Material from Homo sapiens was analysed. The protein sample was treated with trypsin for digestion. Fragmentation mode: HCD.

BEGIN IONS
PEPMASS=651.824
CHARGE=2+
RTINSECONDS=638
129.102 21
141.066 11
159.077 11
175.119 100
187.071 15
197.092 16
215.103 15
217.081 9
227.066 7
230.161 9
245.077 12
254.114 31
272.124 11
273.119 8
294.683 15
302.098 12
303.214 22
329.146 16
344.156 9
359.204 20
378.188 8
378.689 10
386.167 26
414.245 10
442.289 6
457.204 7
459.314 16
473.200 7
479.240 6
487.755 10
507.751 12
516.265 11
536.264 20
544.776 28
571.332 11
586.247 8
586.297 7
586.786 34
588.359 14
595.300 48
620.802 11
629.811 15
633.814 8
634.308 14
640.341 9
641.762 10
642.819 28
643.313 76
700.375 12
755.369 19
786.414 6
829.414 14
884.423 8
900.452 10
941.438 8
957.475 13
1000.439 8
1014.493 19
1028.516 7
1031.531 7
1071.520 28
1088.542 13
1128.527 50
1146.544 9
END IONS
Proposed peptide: [+42.0106]-ATGGGAEEERKR, probability 0.99
Mods: acetylation on the N-terminus | Matched intensity: 74% | Bonds covered: 11 of 11 | Taxon: Homo sapiens | Observed mass: 1301.633 Da
Labelled peaks:
ion	m/z
int(TG-H2O)	141.07
int(TG)	159.08
y1+	175.12
b2-H2O+	197.09
b2+	215.10
b3-H2O+	254.11
b3+	272.12
int(TGGG)	273.12
y2+	303.21
b4+	329.15
b5+	386.17
int(ERK)	414.25
y3-NH3+	442.29
b6+	457.20
y3+	459.31
y8-NH3++	479.24
y8++	487.76
y9-NH3++	507.75
y9++	516.27
y10-NH3++	536.26
y10++	544.78
y4-NH3+	571.33
b7+	586.25
y11-H2O++	586.30
y11-NH3++	586.79
y4+	588.36
y11++	595.30
precursor-H2O++	642.82
precursor-NH3++	643.31
y5-NH3+	700.38
y6-NH3+	829.41
y7-NH3+	900.45
y8-NH3+	957.48
b10+	1000.44
y9-NH3+	1014.49
y9+	1031.53
y10-NH3+	1071.52
y10+	1088.54
b11+	1128.53